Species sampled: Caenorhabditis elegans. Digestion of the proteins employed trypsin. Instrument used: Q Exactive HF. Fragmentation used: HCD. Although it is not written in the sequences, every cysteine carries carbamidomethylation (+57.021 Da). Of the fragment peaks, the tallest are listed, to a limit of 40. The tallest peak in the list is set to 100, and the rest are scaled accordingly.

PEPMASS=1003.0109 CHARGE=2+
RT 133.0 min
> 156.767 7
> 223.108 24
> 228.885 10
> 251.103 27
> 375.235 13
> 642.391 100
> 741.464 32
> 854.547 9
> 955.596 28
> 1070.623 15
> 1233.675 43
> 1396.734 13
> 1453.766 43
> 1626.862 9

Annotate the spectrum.
375.235 y_3
642.391 y_6
741.464 y_7
854.547 y_8
955.596 y_9
1070.623 y_10
1233.675 y_11
1396.734 y_12
1453.766 y_13
251.103 b_2
223.108 a_2

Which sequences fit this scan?
SYIGMGYYDTIVPAVISR
Estimated confidence: 99%

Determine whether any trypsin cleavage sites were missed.
No.

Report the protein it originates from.
Glycine cleavage system P protein (gldc-1, Q21962), residues 99 to 116.

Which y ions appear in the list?
y3, y6, y7, y8, y9, y10, y11, y12 and y13.

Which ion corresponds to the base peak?
At m/z 642.391: y_6, corresponding to the last 6 residues (PAVISR), charge 1+.